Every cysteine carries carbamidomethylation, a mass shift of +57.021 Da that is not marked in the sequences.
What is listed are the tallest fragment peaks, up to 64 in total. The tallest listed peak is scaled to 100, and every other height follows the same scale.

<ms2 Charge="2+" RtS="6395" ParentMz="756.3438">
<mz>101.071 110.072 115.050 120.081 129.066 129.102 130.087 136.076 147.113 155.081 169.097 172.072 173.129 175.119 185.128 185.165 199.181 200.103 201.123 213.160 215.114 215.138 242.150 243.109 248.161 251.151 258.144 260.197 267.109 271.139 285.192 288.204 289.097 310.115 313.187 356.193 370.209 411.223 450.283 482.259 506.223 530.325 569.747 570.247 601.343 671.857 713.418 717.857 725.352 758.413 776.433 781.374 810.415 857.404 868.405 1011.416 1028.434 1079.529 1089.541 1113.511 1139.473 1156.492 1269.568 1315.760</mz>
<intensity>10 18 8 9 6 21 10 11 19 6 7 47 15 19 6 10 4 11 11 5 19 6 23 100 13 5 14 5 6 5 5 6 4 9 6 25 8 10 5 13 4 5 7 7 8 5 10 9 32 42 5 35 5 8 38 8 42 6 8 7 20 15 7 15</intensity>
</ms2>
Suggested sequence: (+43.01)-AGALQCSPSDAYTK, 99%
Calculated monoisotopic mass: 1510.6722 Da | Error: +0.6 ppm | Bond coverage: 11 of 13 | Protein: Talin-1 (TLN1, Q9Y490) | Protein's organism: Homo sapiens
Peaks accounted for:
ion	m/z
y1	147.11
y2	248.16
y3	411.22
y4	482.26
y7	781.37
y8	868.41
y9	1028.43
y10	1156.49
y11	1269.57
b1	115.05
b2	172.07
b3	243.11
b4	356.19
y1-H2O	129.10
y1-NH3	130.09
y9-NH3	1011.42
y10-NH3	1139.47
y10-H2O++	569.75
a3	215.11
GA internal	129.07
AL internal	185.13
LQ internal	242.15
QC internal	289.10
ALQ internal	313.19
GALQ internal	370.21
imm Q	101.07
imm Y	136.08
y10-H2O++ M+1	570.25

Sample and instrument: Biological source: Homo sapiens. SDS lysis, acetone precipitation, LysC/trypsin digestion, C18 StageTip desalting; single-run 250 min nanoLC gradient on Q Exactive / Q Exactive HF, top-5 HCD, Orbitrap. Recorded for this sample: material: cell line; strain: KURAMOCHI. The sample was digested using trypsin. Peptides were fragmented with HCD.